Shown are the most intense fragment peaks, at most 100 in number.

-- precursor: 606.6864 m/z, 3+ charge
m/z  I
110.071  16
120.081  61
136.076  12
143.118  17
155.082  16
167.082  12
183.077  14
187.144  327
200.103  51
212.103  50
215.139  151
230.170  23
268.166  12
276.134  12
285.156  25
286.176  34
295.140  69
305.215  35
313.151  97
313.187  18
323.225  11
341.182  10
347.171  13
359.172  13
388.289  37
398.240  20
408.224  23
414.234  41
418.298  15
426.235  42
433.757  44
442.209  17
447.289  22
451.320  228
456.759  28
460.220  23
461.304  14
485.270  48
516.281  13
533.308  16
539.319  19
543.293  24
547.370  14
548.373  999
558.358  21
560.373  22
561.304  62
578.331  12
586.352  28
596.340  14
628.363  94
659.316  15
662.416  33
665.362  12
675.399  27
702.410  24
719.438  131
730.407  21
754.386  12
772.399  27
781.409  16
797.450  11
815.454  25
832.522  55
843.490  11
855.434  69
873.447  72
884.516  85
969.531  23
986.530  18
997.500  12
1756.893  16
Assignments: 120.081 Imm-F | 187.144 a2 | 200.103 internal AQ | 212.103 internal PN | 215.139 b2 | 268.166 b3-H2O | 276.134 internal QF | 285.156 internal LGN | 286.176 b3 | 295.140 internal PNT-H2O | 305.215 whole tag | 313.151 internal PNT | 313.187 internal LAQ | 347.171 internal AQF | 359.172 internal FPN | 398.240 internal LLGN | 414.234 b4 | 426.235 internal PNTL | 451.320 y1 | 460.220 internal FPNT | 533.308 a5 | 539.319 internal PNTLL | 543.293 b5-H2O | 548.373 y2 | 561.304 b5 | 596.340 internal PNTLLG | 662.416 y3 | 702.410 y4-NH3 | 719.438 y4 | 754.386 b7-H2O | 772.399 b7 | 832.522 y5 | 855.434 b8-H2O | 873.447 b8 | 986.530 b9
Best hit: TLAQFPNTLLGNPK[TMTpro]
Reliability: 0.99
PTMs: a TMTpro tag on K14
Formula: C77[13C]7H137N19[15N]2O23
Calculated monoisotopic mass: 1817.0372 Da
Error: +0.1 ppm
Cleavages seen: 11 of 13
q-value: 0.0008
From protein: Potassium voltage-gated channel subfamily A member 1 (Kcna1, P10499)
Neutral mass: 1817.037 Da

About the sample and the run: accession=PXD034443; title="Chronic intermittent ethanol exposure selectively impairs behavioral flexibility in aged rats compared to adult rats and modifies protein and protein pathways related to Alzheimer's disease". In terms of species, the sample is from Rattus norvegicus. Sample details: material: hippocampus; time: young adult (8 weeks old at start); tmt mix: ethanol gavage and water gavage rats; fraction: 10. Peptides were produced with trypsin as the protease. Mass spectrometer used: Q Exactive HF.